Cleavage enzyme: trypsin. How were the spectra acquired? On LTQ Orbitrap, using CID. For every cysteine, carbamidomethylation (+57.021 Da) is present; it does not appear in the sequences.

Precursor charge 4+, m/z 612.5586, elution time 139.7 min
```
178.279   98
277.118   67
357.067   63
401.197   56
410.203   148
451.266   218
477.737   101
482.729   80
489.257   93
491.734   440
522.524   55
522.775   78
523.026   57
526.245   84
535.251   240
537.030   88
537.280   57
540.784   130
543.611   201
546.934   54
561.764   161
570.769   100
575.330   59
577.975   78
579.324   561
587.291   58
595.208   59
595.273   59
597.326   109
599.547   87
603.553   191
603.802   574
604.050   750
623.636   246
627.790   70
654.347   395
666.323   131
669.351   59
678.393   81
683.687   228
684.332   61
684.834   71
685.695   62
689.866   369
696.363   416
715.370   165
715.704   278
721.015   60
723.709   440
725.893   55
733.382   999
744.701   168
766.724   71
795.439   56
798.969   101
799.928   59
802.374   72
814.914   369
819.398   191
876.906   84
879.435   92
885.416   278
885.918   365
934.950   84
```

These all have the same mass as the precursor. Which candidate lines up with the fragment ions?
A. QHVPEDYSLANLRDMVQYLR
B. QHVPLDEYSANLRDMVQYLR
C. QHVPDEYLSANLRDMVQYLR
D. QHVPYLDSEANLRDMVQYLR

Option B, QHVPLDEYSANLRDMVQYLR. Matching the b and y ions to the spectrum gives 16 for A, 25 for B, 19 for C and 16 for D.

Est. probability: 99%
Peak labels: b7-H2O(2+) at 401.197 | b7(2+) at 410.203 | y3 at 451.266 | b8-H2O(2+) at 482.729 | y12(3+) at 489.257 | b8(2+) at 491.734 | b9-H2O(2+) at 526.245 | b9(2+) at 535.251 | y8(2+) at 540.784 | y13(3+) at 543.611 | b14(3+) at 546.934 | b10-H2O(2+) at 561.764 | b10(2+) at 570.769 | b5 at 575.330 | y4 at 579.324 | y9(2+) at 597.326 | b16(3+) at 623.636 | b11(2+) at 627.790 | y10(2+) at 654.347 | b17(3+) at 666.323 | y5 at 678.393 | b12(2+) at 684.332 | b12(2+)+i at 684.834 | y11(2+) at 689.866 | y12(2+) at 733.382 | b7-NH3 at 802.374 | y13(2+) at 814.914 | b7 at 819.398 | b15-NH3(2+) at 876.906 | y14(2+) at 879.435 | b15(2+) at 885.416 | b15(2+)+i at 885.918 | b16(2+) at 934.950